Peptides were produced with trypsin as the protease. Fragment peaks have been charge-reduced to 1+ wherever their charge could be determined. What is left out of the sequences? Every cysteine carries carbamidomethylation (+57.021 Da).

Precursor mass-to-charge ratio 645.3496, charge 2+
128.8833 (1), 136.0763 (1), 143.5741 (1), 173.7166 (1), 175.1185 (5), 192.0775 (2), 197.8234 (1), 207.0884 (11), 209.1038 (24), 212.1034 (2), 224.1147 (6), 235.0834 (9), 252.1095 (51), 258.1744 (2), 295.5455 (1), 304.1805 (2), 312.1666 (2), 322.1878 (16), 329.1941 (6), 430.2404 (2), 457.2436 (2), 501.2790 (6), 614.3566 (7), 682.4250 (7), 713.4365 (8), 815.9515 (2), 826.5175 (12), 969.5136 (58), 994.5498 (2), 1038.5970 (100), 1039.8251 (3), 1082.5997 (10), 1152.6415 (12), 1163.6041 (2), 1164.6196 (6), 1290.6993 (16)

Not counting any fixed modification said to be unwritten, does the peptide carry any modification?
No, none.

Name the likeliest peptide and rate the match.
HNPDIVIATPGR
Confidence: high
Also possible: none in contention

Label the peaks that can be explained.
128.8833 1 ?
136.0763 1 ?
143.5741 1 ?
173.7166 1 ?
175.1185 5 y1
192.0775 2 ?
197.8234 1 ?
207.0884 11 ?
209.1038 24 ?
212.1034 2 internal-NP
224.1147 6 a2
235.0834 9 b2-NH3
252.1095 51 b2
258.1744 2 ?
295.5455 1 ?
304.1805 2 ?
312.1666 2 y3-NH3
322.1878 16 ?
329.1941 6 y3
430.2404 2 y4
457.2436 2 ?
501.2790 6 y5
614.3566 7 ?
682.4250 7 ?
713.4365 8 y7
815.9515 2 ?
826.5175 12 y8
969.5136 58 ?
994.5498 2 ?
1038.5970 100 y10
1039.8251 3 ?
1082.5997 10 ?
1152.6415 12 y11
1163.6041 2 ?
1164.6196 6 ?
1290.6993 16 ?

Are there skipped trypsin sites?
Missed sites: 0.

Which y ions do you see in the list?
y1, y3, y4, y5, y7, y8, y10 and y11.